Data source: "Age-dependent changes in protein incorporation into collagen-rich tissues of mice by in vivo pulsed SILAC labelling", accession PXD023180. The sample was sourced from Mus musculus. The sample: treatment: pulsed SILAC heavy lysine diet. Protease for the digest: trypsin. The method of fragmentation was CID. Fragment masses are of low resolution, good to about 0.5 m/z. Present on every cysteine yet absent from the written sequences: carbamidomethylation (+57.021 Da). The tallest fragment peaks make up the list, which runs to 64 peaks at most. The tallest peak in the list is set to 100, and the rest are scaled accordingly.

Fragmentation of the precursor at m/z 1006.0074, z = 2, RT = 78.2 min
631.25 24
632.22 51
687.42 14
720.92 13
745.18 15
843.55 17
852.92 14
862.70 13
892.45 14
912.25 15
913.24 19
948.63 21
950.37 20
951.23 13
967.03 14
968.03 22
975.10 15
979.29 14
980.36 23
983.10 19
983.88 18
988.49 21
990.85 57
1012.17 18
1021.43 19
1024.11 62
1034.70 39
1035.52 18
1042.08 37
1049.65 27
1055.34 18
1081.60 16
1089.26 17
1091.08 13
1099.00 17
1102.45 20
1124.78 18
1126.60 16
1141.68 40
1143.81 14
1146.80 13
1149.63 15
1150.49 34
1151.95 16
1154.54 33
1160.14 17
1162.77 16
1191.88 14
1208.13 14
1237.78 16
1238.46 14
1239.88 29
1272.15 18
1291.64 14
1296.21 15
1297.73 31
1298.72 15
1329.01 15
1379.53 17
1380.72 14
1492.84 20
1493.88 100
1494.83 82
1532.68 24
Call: TSSLEPVFEEFISQLQ(+0.98)R [0.50]; or TSSLEPVFEEFISQ(+0.98)LQR [0.45]
From protein: Keratin, type II cytoskeletal 1b (Krt77, Q6IFZ6) | Organism: Mus musculus
Assignments for the first candidate:
632.22  y5
892.45  y7
1021.43  y8
1150.49  y9
1297.73  y10
1493.88  y12
912.25  y15^2
1379.53  b12
1298.72  y10 isotope
1380.72  b12 isotope
1494.83  y12 isotope